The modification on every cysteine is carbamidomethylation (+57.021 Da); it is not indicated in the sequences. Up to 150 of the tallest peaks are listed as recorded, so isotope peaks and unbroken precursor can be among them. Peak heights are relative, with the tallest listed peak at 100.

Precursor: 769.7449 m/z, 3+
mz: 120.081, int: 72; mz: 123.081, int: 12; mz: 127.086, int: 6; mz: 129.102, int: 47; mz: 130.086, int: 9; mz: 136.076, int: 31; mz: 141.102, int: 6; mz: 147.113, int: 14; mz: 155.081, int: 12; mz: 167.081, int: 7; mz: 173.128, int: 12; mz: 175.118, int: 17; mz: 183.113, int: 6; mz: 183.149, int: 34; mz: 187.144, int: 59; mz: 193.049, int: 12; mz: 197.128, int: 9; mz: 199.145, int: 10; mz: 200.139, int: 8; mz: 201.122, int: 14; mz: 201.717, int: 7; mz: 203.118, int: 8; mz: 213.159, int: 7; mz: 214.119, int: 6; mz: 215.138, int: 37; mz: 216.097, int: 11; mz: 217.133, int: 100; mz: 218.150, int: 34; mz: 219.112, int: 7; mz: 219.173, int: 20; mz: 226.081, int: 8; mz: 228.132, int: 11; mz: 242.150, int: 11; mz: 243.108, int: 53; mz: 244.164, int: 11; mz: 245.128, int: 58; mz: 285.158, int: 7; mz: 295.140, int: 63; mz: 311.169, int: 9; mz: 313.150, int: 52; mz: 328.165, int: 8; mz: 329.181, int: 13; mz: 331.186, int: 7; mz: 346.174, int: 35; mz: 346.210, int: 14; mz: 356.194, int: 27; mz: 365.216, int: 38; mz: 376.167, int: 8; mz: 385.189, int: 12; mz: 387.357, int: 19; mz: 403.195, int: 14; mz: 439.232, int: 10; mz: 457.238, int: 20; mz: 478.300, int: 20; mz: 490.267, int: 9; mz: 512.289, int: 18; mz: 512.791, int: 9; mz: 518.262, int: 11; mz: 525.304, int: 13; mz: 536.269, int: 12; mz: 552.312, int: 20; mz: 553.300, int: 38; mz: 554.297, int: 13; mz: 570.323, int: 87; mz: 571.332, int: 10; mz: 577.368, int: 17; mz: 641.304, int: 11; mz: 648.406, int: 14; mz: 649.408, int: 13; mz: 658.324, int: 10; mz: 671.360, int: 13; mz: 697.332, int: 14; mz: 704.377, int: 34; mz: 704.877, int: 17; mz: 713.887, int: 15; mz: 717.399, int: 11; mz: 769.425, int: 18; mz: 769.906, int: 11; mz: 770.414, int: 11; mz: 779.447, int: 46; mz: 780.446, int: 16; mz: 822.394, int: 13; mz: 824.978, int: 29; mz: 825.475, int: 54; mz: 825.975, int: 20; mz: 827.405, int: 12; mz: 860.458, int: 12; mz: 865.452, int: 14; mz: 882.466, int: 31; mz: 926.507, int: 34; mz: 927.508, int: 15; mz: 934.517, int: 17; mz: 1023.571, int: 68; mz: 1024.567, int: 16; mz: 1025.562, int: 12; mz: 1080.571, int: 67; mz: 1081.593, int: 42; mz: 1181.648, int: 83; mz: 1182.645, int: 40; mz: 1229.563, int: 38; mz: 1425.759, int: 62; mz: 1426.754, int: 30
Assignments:
147.113,y_1
218.150,y_2
365.216,y_3
183.113,y_3²⁺
478.300,y_4
577.368,y_5
648.406,y_6
779.447,y_7
926.507,y_8
1023.571,y_9
512.289,y_9²⁺
1181.648,y_11
1425.759,y_13
215.138,b_2
329.181,b_3
457.238,b_4
570.323,b_5
882.466,b_8
129.102,y_1-H2O
130.086,y_1-NH3
200.139,y_2-H2O
201.122,y_2-NH3
704.377,y_13-H2O²⁺
860.458,y_16-H2O²⁺
197.128,b_2-H2O
311.169,b_3-H2O
439.232,b_4-H2O
552.312,b_5-H2O
553.300,b_5-NH3
865.452,b_8-NH3
187.144,a_2
127.086,int GP-CO
155.081,int GP
213.159,int VL
216.097,int SQ
217.133,int PF-CO
219.112,int FA
228.132,int LN
242.150,int QL
243.108,int NQ
245.128,int PF
295.140,int PSQ-H2O
313.150,int PSQ
328.165,int PFT-H2O
346.174,int PFT
356.194,int LNQ
376.167,int PFM
403.195,int PFTG
120.081,Imm-F
512.791,y_9²⁺ 13C
704.877,y_13-H2O²⁺ 13C
780.446,y_7 13C
927.508,y_8 13C
1024.567,y_9 13C
1025.562,y_9 13C2
1182.645,y_11 13C
1426.754,y_13 13C
Best candidate: TLNQLPSQPFTGPFMAVLFAK
Confidence: very high
Alternative assignments: none close
Calculated monoisotopic mass: 2306.2133 Da | Bonds covered: 15 of 20 | Species: Homo sapiens | Stretches of unproven order: T1-L2, P6-Q8, P9-F10, T11-G12

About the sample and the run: Taxonomy: Homo sapiens. Sample details: run type: fraction series; strain: HEK293; material: cells; dose: 1 mg peptide; fraction: 06. Proteolysis: trypsin. Dissociation method: HCD.